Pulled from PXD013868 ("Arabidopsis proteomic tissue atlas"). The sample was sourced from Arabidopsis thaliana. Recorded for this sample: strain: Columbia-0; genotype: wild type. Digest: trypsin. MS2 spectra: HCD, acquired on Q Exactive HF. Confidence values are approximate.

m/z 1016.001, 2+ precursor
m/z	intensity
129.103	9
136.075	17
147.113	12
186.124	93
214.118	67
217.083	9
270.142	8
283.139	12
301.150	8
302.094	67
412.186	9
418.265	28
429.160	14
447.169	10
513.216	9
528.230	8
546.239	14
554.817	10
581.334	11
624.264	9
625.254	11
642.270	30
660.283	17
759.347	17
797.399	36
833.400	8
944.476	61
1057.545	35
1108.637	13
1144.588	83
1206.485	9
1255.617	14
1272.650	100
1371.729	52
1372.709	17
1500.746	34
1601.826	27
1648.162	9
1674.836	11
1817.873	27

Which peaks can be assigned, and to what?
147.113	y1 +K
418.265	y4 +GTI
581.334	y5 +Y
797.399	y7 +SE
944.476	y8 +F
1057.545	y9 +L
1144.588	y10 +S
1272.650	y11 +Q
1371.729	y12 +V
1500.746	y13 +E
1601.826	y14 +T
1817.873	y16 +SE
214.118	b2 +NV
301.150	b3 +S
660.283	b6 +ETE
759.347	b7 +V
129.103	y1-H2O
1255.617	y11-NH3
283.139	b3-H2O
412.186	b4-H2O
642.270	b6-H2O
186.124	a2
217.083	int(SE)
447.169	int(SETE)
136.075	imm Y

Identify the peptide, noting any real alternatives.
NVSETEVQSLFSEYGTIK 99%

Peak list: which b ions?
b2, b3, b6 and b7.

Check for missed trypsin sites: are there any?
No missed sites.